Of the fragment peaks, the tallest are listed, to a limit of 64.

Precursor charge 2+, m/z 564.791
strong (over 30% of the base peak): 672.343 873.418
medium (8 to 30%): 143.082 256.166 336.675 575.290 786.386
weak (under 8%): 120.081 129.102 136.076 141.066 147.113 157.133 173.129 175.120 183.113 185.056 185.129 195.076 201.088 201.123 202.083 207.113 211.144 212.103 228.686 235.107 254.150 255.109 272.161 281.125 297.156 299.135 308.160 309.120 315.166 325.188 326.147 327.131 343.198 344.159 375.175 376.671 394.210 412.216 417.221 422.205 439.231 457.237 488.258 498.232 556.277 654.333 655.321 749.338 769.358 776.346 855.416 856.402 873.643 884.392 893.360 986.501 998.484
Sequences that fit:
  AALSNPSANQR | 0.99
Matched intensity: 78%
Bonds covered: 8 of 10
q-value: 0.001
Neutral mass: 1127.567 Da
Fragment annotation: 175.12 is y1, 417.22 is y3, 488.26 is y4, 575.29 is y5, 672.34 is y6, 336.68 is y6(2+), 786.39 is y7, 873.42 is y8, 986.50 is y9, 143.08 is b2, 256.17 is b3, 343.20 is b4, 457.24 is b5, 654.33 is y6-H2O, 655.32 is y6-NH3, 769.36 is y7-NH3, 325.19 is b4-H2O, 439.23 is b5-H2O, 556.28 is precursor-NH3(2+), 157.13 is int AL-CO, 173.13 is int LS-CO, 183.11 is int LS-H2O, 185.13 is int AL, 201.12 is int LS, 202.08 is int SN, 212.10 is int NP, 254.15 is int ALS-H2O, 272.16 is int ALS, 281.13 is int SNP-H2O, 297.16 is int LSN-H2O, 299.14 is int SNP, 315.17 is int LSN, 498.23 is int PSANQ

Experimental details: Proteins were cut into peptides with trypsin. Data were collected with HCD fragmentation on Q Exactive HF.